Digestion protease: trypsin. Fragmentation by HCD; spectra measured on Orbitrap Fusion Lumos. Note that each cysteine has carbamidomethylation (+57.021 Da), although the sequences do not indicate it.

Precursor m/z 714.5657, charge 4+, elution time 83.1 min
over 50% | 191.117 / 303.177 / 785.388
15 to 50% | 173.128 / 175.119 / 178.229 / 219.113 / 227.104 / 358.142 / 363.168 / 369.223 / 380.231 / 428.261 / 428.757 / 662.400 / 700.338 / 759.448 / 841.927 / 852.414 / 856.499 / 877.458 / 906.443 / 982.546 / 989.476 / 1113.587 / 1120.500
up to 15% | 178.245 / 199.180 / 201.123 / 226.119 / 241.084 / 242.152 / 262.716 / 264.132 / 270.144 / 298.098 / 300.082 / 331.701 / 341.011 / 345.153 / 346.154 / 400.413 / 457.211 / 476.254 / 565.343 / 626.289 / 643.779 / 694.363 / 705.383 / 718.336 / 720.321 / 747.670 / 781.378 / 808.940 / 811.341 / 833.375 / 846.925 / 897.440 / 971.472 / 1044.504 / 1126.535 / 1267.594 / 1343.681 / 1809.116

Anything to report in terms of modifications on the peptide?
Yes, the peptide has phosphorylation on S7.

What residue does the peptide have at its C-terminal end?
Residue: arginine (R).

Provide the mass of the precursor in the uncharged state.
It is 2854.234 Da, since (m/z − 1.00728) × 4 gives that value.

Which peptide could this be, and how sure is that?
  AFEGLDS[Phospho]DEELGLLCHHASYLDQR (99%)

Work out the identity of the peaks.
m/z 785.39: y13²⁺
m/z 303.18: y2
m/z 191.12: a2
m/z 841.93: y14²⁺
m/z 700.34: y11²⁺
m/z 219.11: b2
m/z 175.12: y1
m/z 852.41: y7
m/z 989.48: y8
m/z 1120.50: y19-H3PO4²⁺
m/z 906.44: y15²⁺
m/z 781.38: y6
m/z 971.47: y8-H2O
m/z 643.78: y10²⁺
m/z 897.44: y15-H2O²⁺
m/z 694.36: y5
m/z 1126.54: y9

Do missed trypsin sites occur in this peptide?
Missed sites: 0.

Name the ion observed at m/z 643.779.
Ion: y10²⁺. m/z: 643.779. Corresponds to the last 10 residues (CHHASYLDQR), charge 2+.